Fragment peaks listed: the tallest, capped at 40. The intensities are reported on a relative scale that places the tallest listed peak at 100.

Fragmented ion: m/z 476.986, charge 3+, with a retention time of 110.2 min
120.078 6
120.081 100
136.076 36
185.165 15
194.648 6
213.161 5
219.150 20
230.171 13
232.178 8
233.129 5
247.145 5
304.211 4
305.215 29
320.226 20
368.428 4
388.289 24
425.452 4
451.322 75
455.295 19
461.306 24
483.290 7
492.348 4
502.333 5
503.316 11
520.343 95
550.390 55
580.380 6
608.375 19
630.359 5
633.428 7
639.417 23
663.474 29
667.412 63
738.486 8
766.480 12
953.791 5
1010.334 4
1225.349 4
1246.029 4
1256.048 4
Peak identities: 451.322 y1; 550.390 y2; 663.474 y3; 520.343 b2; 667.412 b3; 766.480 b4; 502.333 b2-H2O; 503.316 b2-NH3; 492.348 a2; 639.417 a3; 738.486 a4; 185.165 internal-VL-CO; 213.161 internal-VL; 219.150 internal-FV-CO; 247.145 internal-FV; 580.380 internal-K[TMTpro]F; 120.081 imm. F; 305.215 tag ion
Top hit: SK[TMTpro]FVLVK[TMTpro], 0.99
Mods: a TMTpro tag on K2 and a TMTpro tag on K7
Formula: C56[13C]14H119N11[15N]4O15
Theoretical neutral mass: 1427.9361 Da
Explained intensity: 71%
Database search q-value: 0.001
Source protein: Endoplasmic reticulum resident protein 29 (Erp29, P57759)
Residues: 55-61
Taxon: Mus musculus
Observed mass: 1427.936 Da
Order taken from the database: S1-K2

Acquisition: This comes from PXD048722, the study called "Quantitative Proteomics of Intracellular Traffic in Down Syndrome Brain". Organism: Mus musculus. Protein digestion was performed with trypsin. The instrument in this experiment was Orbitrap Fusion.